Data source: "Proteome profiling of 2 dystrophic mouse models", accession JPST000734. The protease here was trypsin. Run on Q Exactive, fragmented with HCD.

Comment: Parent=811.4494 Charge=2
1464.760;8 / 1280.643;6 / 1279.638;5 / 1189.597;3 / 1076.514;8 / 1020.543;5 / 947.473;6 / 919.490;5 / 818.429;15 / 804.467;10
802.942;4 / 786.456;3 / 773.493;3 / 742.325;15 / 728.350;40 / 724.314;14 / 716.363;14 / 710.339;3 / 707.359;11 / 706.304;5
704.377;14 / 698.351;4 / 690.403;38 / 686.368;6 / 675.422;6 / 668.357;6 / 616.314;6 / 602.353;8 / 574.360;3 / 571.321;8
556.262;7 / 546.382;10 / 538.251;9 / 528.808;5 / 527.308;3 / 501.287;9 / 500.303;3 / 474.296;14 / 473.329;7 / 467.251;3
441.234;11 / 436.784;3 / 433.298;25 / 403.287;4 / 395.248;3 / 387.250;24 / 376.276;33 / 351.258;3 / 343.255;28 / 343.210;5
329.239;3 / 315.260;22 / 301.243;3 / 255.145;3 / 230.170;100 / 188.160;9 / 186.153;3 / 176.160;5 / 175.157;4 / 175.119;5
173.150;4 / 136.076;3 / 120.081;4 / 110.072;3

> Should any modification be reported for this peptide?
Yes (a TMT 6/10/11-plex tag on the N-terminus and a TMT 6/10/11-plex tag on K10).

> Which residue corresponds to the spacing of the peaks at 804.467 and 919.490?
The two peaks differ by 115.023; this matches aspartate (D), residue mass 115.027.

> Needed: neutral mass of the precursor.
From (m/z − 1.00728) × 2 we get 1620.884 Da.

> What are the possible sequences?
[+229.1629]-IMQTDEEIGK[+229.1629]
Certainty: 99%

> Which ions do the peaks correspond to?
- cleaved tag, 230.170
- a(1), 315.260
- b(1), 343.255
- y(1), 376.276
- y(2), 433.298
- b(2), 474.296
- y(3), 546.382
- a(3), 574.360
- b(3), 602.353
- y(4), 675.422
- y(5)-18, 786.456
- p-17^2+, 802.942
- y(5), 804.467
- b(5), 818.429
- y(6), 919.490
- b(6), 947.473
- y(7), 1020.543
- b(7), 1076.514
- b(8), 1189.597
- y(9), 1279.638
- y(9) isotope, 1280.643

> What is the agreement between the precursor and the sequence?
The expected m/z is 811.4472, making the error +2.7 ppm.

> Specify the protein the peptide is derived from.
Dr1-associated corepressor (Drap1, Q9D6N5), residues 20 to 29.

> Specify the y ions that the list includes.
y1, y2, y3, y4, y5, y6, y7 and y9.

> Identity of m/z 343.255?
m/z 343.255 is labelled b(1), which refers to the first residue (I), charge 1+.